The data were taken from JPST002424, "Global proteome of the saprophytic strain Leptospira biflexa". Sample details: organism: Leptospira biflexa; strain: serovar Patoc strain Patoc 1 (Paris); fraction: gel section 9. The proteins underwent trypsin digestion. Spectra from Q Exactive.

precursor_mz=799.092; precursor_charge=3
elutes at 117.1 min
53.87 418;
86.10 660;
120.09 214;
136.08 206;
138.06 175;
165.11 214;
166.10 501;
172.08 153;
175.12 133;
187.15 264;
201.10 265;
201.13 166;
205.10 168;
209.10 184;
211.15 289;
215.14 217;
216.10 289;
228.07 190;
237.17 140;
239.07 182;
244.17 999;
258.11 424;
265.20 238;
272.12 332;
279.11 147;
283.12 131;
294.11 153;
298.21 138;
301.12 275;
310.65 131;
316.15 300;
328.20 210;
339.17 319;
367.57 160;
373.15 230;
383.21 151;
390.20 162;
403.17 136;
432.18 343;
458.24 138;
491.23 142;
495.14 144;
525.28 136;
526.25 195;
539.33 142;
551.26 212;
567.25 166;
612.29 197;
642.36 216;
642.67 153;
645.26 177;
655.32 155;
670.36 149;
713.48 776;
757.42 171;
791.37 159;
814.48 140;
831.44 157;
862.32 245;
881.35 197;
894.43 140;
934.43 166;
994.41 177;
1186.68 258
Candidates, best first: {"TNTDYSDTIVVTSALTQEVLPK": 0.60}
Matched peaks:
| m/z | ion |
|---|---|
| 86.10 | imm(L/I) |
| 136.08 | imm(Y) |
| 216.10 | b2 |
| 244.17 | y2 |
| 432.18 | b4 |
| 814.48 | y7 |
| 881.35 | b8-NH3 |
| 994.41 | b9-NH3 |
| 1186.68 | y11 |